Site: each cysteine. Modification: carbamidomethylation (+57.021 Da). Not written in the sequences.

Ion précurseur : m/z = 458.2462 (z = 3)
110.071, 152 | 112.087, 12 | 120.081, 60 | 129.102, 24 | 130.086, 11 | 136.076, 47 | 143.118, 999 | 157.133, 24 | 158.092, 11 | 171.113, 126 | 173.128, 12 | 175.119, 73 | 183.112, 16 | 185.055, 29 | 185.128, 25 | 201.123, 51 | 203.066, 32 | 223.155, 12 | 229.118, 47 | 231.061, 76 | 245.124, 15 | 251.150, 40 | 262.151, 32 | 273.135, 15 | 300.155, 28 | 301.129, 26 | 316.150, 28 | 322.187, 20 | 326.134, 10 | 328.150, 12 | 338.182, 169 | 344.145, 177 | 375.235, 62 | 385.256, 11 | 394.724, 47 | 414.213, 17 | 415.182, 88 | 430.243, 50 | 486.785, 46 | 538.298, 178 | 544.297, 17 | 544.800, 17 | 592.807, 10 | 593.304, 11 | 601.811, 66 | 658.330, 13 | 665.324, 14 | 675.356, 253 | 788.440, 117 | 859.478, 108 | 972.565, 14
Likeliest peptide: GIDDLALHYLSR, probability 99%
Mods: none
Chemical formula: C61H97N17O19
Theoretical neutral mass: 1371.7147 Da
Error: +1.5 ppm
Matched intensity: 94%
Taxon: Methanothermobacter thermautotrophicus
Measured neutral mass: 1371.717 Da
Stretches of unproven order: G1-I2
Marked peaks:
y1	175.119
y2	262.151
y3	375.235
y4	538.298
y5	675.356
y5 2+	338.182
y6	788.440
y6 2+	394.724
y7	859.478
y7 2+	430.243
y8	972.565
y8 2+	486.785
y9 2+	544.297
y10 2+	601.811
b2	171.113
y1-NH3	158.092
y2-NH3	245.124
y5-NH3	658.330
y10-H2O 2+	592.807
y10-NH3 2+	593.304
a2	143.118
int(LA-CO)	157.133
int(LS-CO)	173.128
int(LS-H2O)	183.112
int(LA)	185.128
int(LS)	201.123
int(DD-CO)	203.066
int(LH-CO)	223.155
int(ID)	229.118
int(DD)	231.061
int(LH)	251.150
int(HY-CO)	273.135
int(DLA)	300.155
int(HY)	301.129
int(ALH)	322.187
int(IDD)	344.145
int(LHY)	414.213
int(DDLA)	415.182
H immonium	110.071
R-NH3 immonium	112.087
Y immonium	136.076
y9 2+ 13C	544.800

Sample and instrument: Sample details: organism: SEM1b microbial consortium (Ruminiclostridium thermocellum, Coprothermobacter proteolyticus, Methanothermobacter thermautotrophicus and others); material: cells from culture; medium: spruce cellulose medium; time: 23 h. Proteins were digested with trypsin. Instrument: Q Exactive; fragmentation: HCD.